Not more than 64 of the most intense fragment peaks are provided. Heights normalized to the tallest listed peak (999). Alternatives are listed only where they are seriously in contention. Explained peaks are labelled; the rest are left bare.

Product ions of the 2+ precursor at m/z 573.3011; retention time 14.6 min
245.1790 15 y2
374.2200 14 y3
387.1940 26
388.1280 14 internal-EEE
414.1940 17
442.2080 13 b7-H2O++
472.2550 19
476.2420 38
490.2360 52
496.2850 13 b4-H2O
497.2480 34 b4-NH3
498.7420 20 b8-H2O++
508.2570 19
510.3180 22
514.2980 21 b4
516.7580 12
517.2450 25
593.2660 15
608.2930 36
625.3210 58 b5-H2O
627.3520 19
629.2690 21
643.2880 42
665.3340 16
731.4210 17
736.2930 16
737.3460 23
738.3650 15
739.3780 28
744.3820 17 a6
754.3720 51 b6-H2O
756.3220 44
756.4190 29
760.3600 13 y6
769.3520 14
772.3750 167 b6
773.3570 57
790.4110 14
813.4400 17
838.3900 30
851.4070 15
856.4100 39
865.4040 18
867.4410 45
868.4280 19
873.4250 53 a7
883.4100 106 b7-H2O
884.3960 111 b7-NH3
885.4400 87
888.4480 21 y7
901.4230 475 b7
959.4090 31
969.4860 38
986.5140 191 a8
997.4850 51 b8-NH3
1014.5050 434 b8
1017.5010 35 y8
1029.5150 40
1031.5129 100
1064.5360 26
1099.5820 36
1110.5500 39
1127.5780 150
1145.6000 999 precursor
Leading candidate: KEKQEEELL
ID confidence: 99%
Not ruled out: none close
PTMs: none
Formula: C49H84N12O19
Monoisotopic mass: 1144.5976 Da
Precursor error: -8.7 ppm
Matched intensity: 68%
Bonds covered: 7 of 8
Protein match: Terminal uridylyltransferase 7 (TUT7, Q5VYS8)
Position in protein: 273-281
Taxon: Homo sapiens

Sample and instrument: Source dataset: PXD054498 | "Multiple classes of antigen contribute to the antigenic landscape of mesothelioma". The origin of the sample is Homo sapiens. Conditions of this sample: material: pleural effusion cells; clinical group: epithelioid malignant pleural mesothelioma; extract: HLA class I peptides (W6/32 immunoprecipitation). Enzyme field: none; sample not digested. Acquired on Bruker Daltonics timsTOF series.